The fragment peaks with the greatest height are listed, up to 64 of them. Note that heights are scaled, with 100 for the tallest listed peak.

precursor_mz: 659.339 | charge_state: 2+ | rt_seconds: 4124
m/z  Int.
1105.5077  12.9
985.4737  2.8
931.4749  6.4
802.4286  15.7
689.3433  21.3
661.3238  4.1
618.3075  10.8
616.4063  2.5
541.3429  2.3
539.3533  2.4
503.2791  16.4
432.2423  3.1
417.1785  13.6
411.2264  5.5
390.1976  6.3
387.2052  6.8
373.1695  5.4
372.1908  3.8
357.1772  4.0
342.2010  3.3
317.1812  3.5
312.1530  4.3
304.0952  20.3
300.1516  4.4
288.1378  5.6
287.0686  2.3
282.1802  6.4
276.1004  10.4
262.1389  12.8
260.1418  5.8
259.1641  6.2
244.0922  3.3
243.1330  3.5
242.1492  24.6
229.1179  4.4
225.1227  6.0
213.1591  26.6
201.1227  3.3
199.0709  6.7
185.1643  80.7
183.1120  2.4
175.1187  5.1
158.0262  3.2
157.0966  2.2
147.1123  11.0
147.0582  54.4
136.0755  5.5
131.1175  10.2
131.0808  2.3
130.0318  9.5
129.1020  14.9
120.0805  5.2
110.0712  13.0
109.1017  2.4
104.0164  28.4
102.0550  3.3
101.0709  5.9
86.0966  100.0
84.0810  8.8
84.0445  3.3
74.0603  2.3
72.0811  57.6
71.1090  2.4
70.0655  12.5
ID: VLC[+71.0371]ELADLQDK
ID confidence: 0.99
Chemical formula: C56H96N14O20S; Cleavages seen: 9 of 10; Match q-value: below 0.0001; Protein match: T-complex protein 1 subunit alpha (TCP1, P17987); Residues: 74-84; Protein's organism: Homo sapiens
Peaks accounted for: immonium V 72.0811, immonium E-H2O 84.0445, immonium K-NH3 84.0810, immonium L/I 86.0966, immonium Q 101.0709, immonium E 102.0550, y1-H2O 129.1020, y1 147.1123, a2 185.1643, internal DL-CO 201.1227, b2 213.1591, internal EL-H2O 225.1227, internal DL 229.1179, internal LQ 242.1492, internal EL 243.1330, internal QD 244.0922, internal LC[+71.0371]-CO 260.1418, y2 262.1389, internal C[+71.0371]E-CO 276.1004, internal LC[+71.0371] 288.1378, internal C[+71.0371]E 304.0952, internal DLQ 357.1772, y3-H2O 372.1908, y3-NH3 373.1695, b3 387.2052, y3 390.1976, internal LC[+71.0371]E 417.1785, y4 503.2791, y5 618.3075, y6 689.3433, y7 802.4286, y8 931.4749, y9 1105.5077

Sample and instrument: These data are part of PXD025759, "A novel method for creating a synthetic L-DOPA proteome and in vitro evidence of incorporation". Taxon: Homo sapiens. Sample details: strain: SH-SY5Y; material: cell lysate tryptic digest (pooled, untreated cells); treatment: none (unconverted control digest); dose: none. Digested with trypsin. Measurements were performed with Q Exactive as the instrument.